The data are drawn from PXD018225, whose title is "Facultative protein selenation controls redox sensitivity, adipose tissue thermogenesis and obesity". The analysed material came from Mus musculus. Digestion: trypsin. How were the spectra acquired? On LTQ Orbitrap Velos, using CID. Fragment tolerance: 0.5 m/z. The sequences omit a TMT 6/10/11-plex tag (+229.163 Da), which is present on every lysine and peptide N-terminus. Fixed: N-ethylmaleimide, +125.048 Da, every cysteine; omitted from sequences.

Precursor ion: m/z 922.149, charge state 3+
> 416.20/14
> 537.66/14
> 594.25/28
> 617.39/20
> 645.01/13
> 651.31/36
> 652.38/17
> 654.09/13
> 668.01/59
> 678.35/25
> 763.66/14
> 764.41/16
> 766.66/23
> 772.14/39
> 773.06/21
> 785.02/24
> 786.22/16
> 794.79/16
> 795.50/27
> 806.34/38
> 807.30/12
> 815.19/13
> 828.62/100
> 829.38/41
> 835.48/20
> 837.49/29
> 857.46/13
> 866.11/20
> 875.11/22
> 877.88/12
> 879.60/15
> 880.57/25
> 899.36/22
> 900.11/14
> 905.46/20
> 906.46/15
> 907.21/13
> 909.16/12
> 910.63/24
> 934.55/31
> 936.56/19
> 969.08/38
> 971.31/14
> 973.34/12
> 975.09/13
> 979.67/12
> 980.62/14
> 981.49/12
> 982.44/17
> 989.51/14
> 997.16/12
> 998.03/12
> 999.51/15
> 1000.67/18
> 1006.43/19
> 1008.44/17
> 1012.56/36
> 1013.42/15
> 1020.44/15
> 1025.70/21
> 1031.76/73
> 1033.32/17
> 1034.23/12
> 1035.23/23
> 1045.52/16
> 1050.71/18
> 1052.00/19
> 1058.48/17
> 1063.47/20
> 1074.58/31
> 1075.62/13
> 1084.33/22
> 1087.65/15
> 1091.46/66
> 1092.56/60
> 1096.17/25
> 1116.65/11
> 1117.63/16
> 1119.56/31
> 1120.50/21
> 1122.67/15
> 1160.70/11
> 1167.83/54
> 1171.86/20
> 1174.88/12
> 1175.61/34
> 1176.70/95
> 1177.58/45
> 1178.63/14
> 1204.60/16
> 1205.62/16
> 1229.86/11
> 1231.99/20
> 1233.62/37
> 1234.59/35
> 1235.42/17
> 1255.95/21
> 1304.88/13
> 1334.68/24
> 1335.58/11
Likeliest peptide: TGILM(ox)LNMGGPETLGEVQDFLQR
Match confidence: 0.85
Also possible: TGILMLNM(ox)GGPETLGEVQDFLQR, probability 0.10
The doubt is over which residue is modified.
Elemental formula: C117[13C]4H199N30[15N]O38S2
Monoisotopic mass: 2763.4138 Da
Explained intensity: 29%
Cleavages seen: 10 of 22
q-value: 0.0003
Order not fixed by the main ion series: T1-M8, P11-T13, D19-F20, L21-R23
Peak labels for the leading candidate:
  416.20 y3+
  678.35 y5+
  766.66 y13++
  772.14 b13-H2O++
  794.79 y14++
  806.34 y6+
  807.30 y6+ 13C
  828.62 b14-H2O++
  837.49 b14++
  866.11 b15++
  905.46 y7+
  1091.46 y9+
  1119.56 b8+
  1120.50 b8+ 13C
  1176.70 b9+
  1177.58 b9+ 13C
  1204.60 y10+
  1233.62 b10+
  1234.59 b10+ 13C